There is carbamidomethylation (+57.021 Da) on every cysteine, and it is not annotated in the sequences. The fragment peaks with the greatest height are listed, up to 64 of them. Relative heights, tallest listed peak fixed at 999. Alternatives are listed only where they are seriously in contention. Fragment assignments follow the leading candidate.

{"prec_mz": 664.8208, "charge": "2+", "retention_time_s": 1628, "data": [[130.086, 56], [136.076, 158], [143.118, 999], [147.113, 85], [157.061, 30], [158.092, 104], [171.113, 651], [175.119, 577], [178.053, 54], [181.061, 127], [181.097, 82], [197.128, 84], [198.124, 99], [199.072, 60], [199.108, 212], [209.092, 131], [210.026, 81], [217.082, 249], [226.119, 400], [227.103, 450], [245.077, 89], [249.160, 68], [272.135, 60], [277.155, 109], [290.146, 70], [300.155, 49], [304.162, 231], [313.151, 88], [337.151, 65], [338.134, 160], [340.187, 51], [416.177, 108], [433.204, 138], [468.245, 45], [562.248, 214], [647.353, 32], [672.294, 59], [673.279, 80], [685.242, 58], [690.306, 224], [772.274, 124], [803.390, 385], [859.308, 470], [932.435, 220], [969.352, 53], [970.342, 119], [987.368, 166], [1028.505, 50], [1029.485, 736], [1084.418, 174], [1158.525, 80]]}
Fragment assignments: 175.12 y1 | 304.16 y2 | 433.20 y3 | 562.25 y4 | 690.31 y5 | 803.39 y6 | 932.44 y7 | 1029.49 y8 | 1158.53 y9 | 171.11 b2 | 300.16 b3 | 158.09 y1-NH3 | 416.18 y3-NH3 | 672.29 y5-H2O | 673.28 y5-NH3 | 143.12 a2 | 199.11 internal EP-CO | 209.09 internal EP-H2O | 227.10 internal EP | 340.19 internal PQ(+0.98)L | 468.25 internal PQ(+0.98)LQ
Match: AVEPQ(+0.98)LQEEER (prob. 99%)
Chemical formula: C55H89N15O23
Matched intensity: 62%
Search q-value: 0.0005
Precursor neutral mass: 1327.627 Da
Order taken from the database: A1-V2

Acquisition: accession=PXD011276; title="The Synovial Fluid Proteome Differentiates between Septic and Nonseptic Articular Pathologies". Sample from Equus caballus. The sample: material: synovial fluid; health: healthy; collection: post mortem, abattoir; extract: ProteoMiner low-abundance protein enrichment, on-bead tryptic digest. The digest was prepared with trypsin. Tandem mass spectra were obtained on Q Exactive.